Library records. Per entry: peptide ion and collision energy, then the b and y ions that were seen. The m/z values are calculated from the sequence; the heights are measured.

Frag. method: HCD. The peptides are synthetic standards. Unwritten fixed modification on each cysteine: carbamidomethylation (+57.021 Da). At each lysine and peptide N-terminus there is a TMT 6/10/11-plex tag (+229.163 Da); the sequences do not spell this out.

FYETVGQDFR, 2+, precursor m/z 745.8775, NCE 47
[175.119,43] "y1+"
[322.187,100] "y2+"
[377.239,30] "b1+"
[437.214,3] "y3+"
[540.302,15] "b2+"
[622.294,2] "y5+"
[669.345,23] "b3+"
[721.363,2] "y6+"
[770.392,11] "b4+"
[822.410,3] "y7+"
[869.461,1] "b5+"
[926.482,1] "b6+"
[1114.516,1] "y9+"

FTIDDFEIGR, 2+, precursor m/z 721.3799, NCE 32
[175.119,35] "y1+"
[232.140,6] "y2+"
[345.224,26] "y3+"
[377.239,19] "b1+"
[478.286,13] "b2+"
[591.370,14] "b3+"
[621.336,81] "y5+"
[706.397,60] "b4+"
[736.362,53] "y6+"
[821.424,100] "b5+"
[851.389,11] "y7+"
[964.473,22] "y8+"
[968.493,16] "b6+"
[1065.521,37] "y9+"
[1097.535,75] "b7+"
[1210.619,11] "b8+"
[1267.641,25] "b9+"

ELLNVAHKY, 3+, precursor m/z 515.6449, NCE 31
[338.703,36] "y3++"
[359.213,4] "b1+"
[374.221,11] "y4++"
[423.755,4] "y5++"
[472.297,21] "b2+"
[480.777,2] "y6++"
[503.798,13] "b7++"
[539.339,59] "y2+"
[585.381,27] "b3+"
[593.861,1] "y8++"
[676.398,67] "y3+"
[699.424,100] "b4+"
[747.435,32] "y4+"
[798.492,33] "b5+"
[846.503,3] "y5+"
[869.529,44] "b6+"
[960.546,2] "y6+"

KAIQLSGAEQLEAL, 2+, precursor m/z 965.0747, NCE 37
[132.102,8] "y1+"
[203.139,6] "y2+"
[578.876,61] "b7++"
[587.428,25] "b1+"
[614.395,73] "b8++"
[658.465,24] "b2+"
[678.916,100] "b9++"
[742.945,84] "b10++"
[771.549,22] "b3+"
[799.488,9] "b11++"
[864.009,5] "b12++"
[899.608,30] "b4+"
[1012.692,17] "b5+"
[1099.724,9] "b6+"
[1156.745,7] "b7+"
[1227.782,9] "b8+"
[1356.825,10] "b9+"
[1484.884,3] "b10+"

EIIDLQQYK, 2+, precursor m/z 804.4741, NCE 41
[359.213,100] "b1+"
[376.276,33] "y1+"
[472.297,53] "b2+"
[539.339,28] "y2+"
[585.381,19] "b3+"
[667.398,18] "y3+"
[700.408,92] "b4+"
[795.456,11] "y4+"
[813.492,17] "b5+"
[908.540,13] "y5+"
[941.551,14] "b6+"
[1023.567,8] "y6+"
[1069.609,6] "b7+"
[1136.651,4] "y7+"
[1232.672,1] "b8+"
[1249.735,2] "y8+"

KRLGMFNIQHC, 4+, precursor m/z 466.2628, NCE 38
[179.048,39] "y1+"
[248.515,1] "b2+++"
[294.218,3] "b1++"
[305.216,2] "b4+++"
[316.107,19] "y2+"
[348.897,3] "b5+++"
[372.268,1] "b2++"
[397.919,6] "b6+++"
[435.934,55] "b7+++"
[444.166,2] "y3+"
[457.321,4] "b4++"
[473.628,9] "b8+++"
[516.315,6] "b9+++"
[522.841,6] "b5++"
[596.375,14] "b6++"
[653.397,100] "b7++"
[709.939,9] "b8++"
[773.968,5] "b9++"

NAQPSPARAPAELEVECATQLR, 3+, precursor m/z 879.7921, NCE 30
[175.119,47] "y1+"
[288.203,7] "y2+"
[344.213,43] "b1+"
[415.250,43] "b2+"
[416.262,10] "y3+"
[517.309,9] "y4+"
[526.296,53] "b8++"
[543.309,94] "b3+"
[561.815,12] "b9++"
[588.346,8] "y5+"
[640.362,6] "b4+"
[645.859,7] "b11++"
[710.381,46] "b12++"
[727.394,35] "b5+"
[748.377,36] "y6+"
[758.377,9] "y13++"
[766.923,21] "b13++"
[831.444,62] "b14++"
[877.420,24] "y7+"
[880.978,35] "b15++"
[895.484,8] "b7+"
[945.500,44] "b16++"
[955.991,13] "y17++"
[976.488,37] "y8+"
[999.507,8] "y18++"
[1025.515,11] "b17++"
[1048.034,100] "y19++"
[1061.033,11] "b18++"
[1105.531,35] "y9+"
[1111.557,9] "b19++"
[1112.063,27] "y20++"
[1147.582,31] "y21++"
[1175.587,14] "b20++"
[1218.615,32] "y10+"
[1232.129,21] "b21++"
[1418.694,9] "y12+"
[1515.747,39] "y13+"
[1586.784,22] "y14+"

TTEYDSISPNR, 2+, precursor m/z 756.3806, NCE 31
[175.119,15] "y1+"
[331.218,15] "b1+"
[386.215,10] "y3+"
[432.266,5] "b2+"
[473.247,10] "y4+"
[561.308,17] "b3+"
[586.331,2] "y5+"
[673.363,100] "y6+"
[724.371,7] "b4+"
[788.390,6] "y7+"
[839.398,84] "b5+"
[926.430,14] "b6+"
[951.453,16] "y8+"
[1039.515,16] "b7+"
[1080.496,8] "y9+"
[1126.547,28] "b8+"
[1181.543,20] "y10+"
[1337.642,10] "b10+"

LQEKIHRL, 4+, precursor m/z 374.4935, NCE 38
[132.102,3] "y1+"
[213.135,17] "y3++"
[269.677,2] "y4++"
[288.203,22] "y2+"
[343.254,89] "b1+"
[425.262,100] "y3+"
[448.306,22] "y5++"
[455.291,1] "b7+++"
[471.313,57] "b2+"
[479.310,24] "b4++"
[512.827,15] "y6++"
[538.346,32] "y4+"
[576.856,5] "y7++"
[600.355,16] "b3+"

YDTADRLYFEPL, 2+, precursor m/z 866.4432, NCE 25
[132.102,2] "y1+"
[229.155,33] "y2+"
[358.197,2] "y3+"
[393.234,4] "b1+"
[508.260,23] "b2+"
[532.782,3] "b7++"
[614.314,5] "b8++"
[687.848,8] "b9++"
[752.370,100] "b10++"
[795.372,21] "b5+"
[800.896,12] "b11++"
[937.514,15] "y7+"
[1224.626,12] "y10+"
[1227.621,3] "b8+"
[1339.653,4] "y11+"
[1503.732,5] "b10+"

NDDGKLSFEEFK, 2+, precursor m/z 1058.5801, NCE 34
[344.213,8] "b1+"
[376.276,53] "y1+"
[459.240,24] "b2+"
[523.344,36] "y2+"
[574.267,56] "b3+"
[652.387,20] "y3+"
[668.369,3] "b8++"
[732.890,7] "b9++"
[771.950,100] "y9++"
[781.429,7] "y4+"
[797.412,13] "b10++"
[829.464,36] "y10++"
[870.946,4] "b11++"
[886.977,6] "y11++"
[928.498,9] "y5+"
[988.546,15] "b5+"
[1015.530,18] "y6+"
[1101.630,11] "b6+"
[1128.614,12] "y7+"
[1188.662,5] "b7+"
[1542.893,13] "y9+"

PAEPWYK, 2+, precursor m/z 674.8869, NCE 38
[327.223,3] "b1+"
[376.276,43] "y1+"
[398.260,41] "b2+"
[411.739,2] "y4++"
[527.303,100] "b3+"
[539.339,36] "y2+"
[624.355,7] "b4+"
[725.418,10] "y3+"
[810.435,10] "b5+"
[822.471,95] "y4+"
[951.514,7] "y5+"
[973.498,6] "b6+"
[1022.551,6] "y6+"